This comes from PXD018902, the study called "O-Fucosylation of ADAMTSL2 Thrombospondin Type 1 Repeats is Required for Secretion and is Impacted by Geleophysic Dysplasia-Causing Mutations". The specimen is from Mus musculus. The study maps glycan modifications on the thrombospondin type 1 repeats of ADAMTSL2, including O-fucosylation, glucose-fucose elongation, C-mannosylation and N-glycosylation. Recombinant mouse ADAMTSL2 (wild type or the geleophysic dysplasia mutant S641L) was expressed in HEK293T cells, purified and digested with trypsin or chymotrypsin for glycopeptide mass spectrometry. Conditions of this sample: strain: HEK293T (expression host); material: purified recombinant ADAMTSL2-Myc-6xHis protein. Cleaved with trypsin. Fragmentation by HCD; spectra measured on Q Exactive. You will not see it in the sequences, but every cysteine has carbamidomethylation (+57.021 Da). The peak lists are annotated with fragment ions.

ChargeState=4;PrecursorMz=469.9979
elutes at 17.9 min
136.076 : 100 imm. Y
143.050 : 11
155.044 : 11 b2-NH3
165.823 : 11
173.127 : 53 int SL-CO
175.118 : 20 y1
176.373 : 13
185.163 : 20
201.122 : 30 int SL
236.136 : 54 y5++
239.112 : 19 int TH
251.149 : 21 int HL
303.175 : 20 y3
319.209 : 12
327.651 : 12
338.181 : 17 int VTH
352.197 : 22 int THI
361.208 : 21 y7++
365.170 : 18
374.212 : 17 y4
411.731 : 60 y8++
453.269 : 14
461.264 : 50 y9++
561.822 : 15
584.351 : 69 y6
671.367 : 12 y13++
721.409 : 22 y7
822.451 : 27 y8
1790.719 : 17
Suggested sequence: GNNHLGYSLVTHIPAGAR
P(correct): 99%
Modifications: none
Monoisotopic mass: 1875.9704 Da
Precursor error: -4.2 ppm
Bond coverage: 9 of 17
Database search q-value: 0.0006
Measured neutral mass: 1875.962 Da
Residues the ladder does not order: G1-L5, G6-L9, G16-A17